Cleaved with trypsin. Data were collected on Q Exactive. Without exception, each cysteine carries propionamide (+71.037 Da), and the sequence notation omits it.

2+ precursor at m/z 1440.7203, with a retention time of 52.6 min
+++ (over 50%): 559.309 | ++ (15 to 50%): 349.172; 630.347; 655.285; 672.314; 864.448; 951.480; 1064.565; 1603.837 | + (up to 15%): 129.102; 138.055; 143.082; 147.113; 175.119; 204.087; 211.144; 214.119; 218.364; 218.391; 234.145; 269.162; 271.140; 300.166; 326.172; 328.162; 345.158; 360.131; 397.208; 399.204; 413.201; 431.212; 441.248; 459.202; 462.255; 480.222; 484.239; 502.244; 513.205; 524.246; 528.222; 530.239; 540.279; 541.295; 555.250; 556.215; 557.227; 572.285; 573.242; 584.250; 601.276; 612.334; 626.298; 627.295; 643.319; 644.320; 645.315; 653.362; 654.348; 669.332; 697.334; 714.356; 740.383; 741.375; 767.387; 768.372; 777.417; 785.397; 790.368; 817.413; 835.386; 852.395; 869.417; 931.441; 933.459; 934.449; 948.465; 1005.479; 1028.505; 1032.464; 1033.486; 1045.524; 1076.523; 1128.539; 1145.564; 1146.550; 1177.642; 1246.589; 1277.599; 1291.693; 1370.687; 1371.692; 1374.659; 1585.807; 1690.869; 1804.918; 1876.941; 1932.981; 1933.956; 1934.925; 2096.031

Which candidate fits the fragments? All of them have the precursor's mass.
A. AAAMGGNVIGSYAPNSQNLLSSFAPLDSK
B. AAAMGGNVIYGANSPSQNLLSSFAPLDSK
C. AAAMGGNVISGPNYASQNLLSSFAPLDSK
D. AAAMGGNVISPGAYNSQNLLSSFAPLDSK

B fits best. The matched b and y ions number 21 for A, 29 for B, 21 for C and 21 for D.

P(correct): 99%
Annotation: 147.113 = y(1) +K | 234.145 = y(2) +S | 349.172 = y(3) +D | 462.255 = y(4) +L | 559.309 = y(5) +P | 630.347 = y(6) +A | 777.417 = y(7) +F | 864.448 = y(8) +S | 951.480 = y(9) +S | 1064.565 = y(10) +L | 1177.642 = y(11) +L | 1291.693 = y(12) +N | 1603.837 = y(15) +PSQ | 1690.869 = y(16) +S | 1804.918 = y(17) +N | 1932.981 = y(19) +GA | 2096.031 = y(20) +Y | 143.082 = b(2) +AA | 214.119 = b(3) +A | 345.158 = b(4) +M | 459.202 = b(6) +GG | 573.242 = b(7) +N | 672.314 = b(8) +V | 785.397 = b(9) +I | 948.465 = b(10) +Y | 1005.479 = b(11) +G | 1076.523 = b(12) +A | 1277.599 = b(14) +NS | 1374.659 = b(15) +P | 129.102 = y(1)-18 | 541.295 = y(5)-18 | 612.334 = y(6)-18 | 934.449 = y(9)-17 | 556.215 = b(7)-17 | 655.285 = b(8)-17 | 767.387 = b(9)-18 | 768.372 = b(9)-17 | 931.441 = b(10)-17 | 644.320 = a(8) | 211.144 = int PL | 271.140 = int GNV | 326.172 = int PLD | 328.162 = int GGNV | 360.131 = int MGGN | 397.208 = int APLD | 413.201 = int PLDS | 540.279 = int PSQNL | 653.362 = int PSQNLL